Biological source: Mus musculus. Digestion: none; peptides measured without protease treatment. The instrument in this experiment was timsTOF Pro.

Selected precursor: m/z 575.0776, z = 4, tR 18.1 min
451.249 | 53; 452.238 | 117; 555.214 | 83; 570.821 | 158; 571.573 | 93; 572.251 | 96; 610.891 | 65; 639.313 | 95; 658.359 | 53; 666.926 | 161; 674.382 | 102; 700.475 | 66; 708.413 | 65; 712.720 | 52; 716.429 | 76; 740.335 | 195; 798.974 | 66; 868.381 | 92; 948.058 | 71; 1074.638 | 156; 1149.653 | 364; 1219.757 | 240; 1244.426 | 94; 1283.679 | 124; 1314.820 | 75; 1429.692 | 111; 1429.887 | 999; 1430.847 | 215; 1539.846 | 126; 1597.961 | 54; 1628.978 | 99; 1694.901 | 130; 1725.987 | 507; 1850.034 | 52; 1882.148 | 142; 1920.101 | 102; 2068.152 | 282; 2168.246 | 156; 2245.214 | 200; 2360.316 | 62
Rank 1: DNWRPAQPLKNRKIKASFK, good
Mods: none; Formula: C104H169N33O26; Matched intensity: 42%; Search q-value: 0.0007; Precursor neutral mass: 2296.281 Da; Residues the ladder does not order: D1-W3, K10-K15, A16-K19
Assignments:
- 452.238: y(4)
- 570.821: prec-NH3^4+
- 572.251: b(4)
- 666.926: y(11)^2+
- 740.335: b(6)
- 868.381: b(7)
- 1074.638: y(9)-NH3
- 1219.757: y(10)
- 1314.820: y(11)-H2O
- 1429.887: y(12)
- 1628.978: y(14)
- 1882.148: y(16)